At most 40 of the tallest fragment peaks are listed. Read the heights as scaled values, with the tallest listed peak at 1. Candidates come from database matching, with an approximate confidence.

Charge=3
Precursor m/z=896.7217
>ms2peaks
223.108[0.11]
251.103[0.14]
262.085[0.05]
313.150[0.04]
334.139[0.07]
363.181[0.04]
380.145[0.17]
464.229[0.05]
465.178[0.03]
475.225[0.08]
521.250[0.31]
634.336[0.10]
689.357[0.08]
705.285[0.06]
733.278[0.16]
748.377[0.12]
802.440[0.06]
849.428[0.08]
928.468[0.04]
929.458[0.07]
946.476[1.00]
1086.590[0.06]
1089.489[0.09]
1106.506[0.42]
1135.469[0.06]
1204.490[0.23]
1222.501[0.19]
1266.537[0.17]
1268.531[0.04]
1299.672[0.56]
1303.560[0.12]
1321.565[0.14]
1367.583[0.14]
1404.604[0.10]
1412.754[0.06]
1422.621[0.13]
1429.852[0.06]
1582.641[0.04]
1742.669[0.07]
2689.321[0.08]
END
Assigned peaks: 262.085 TC[+57.0215] internal, 313.150 PTN internal, 334.139 b3, 363.181 y3, 464.229 y4, 465.178 b4, 521.250 y5, 634.336 y6, 705.285 a6, 733.278 b6, 748.377 y7, 849.428 y8, 928.468 y9-H2O, 929.458 y9-NH3, 946.476 y9, 1089.489 y10-NH3, 1106.506 y10, 1135.469 b10, 1204.490 b11-H2O, 1222.501 b11, 1266.537 y11, 1303.560 b12-H2O, 1321.565 b12, 1367.583 y12, 1404.604 b13-H2O, 1422.621 b13, 1582.641 b14, 1742.669 b15
Call: DAFMMHPTFGSVTC[+57.0215]C[+57.0215]PTNIGTGMR - 99%
Molecular formula: C112H174N32O35S5; Monoisotopic mass: 2687.1423 Da; Precursor error: +0.4 ppm; Intensity explained: 73%; Cleavages seen: 15 of 23; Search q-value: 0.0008; Species: Nematostella vectensis; Precursor neutral mass: 2687.143 Da; Residues the ladder does not order: D1-F3, M5-H6, P7-G10, G22-R24

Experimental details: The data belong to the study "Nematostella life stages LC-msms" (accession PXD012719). The material is from Nematostella vectensis. Protein digestion was performed with trypsin. MS used: Q Exactive. Processing: isotope clusters collapsed and converted to charge 1; other peaks left as measured.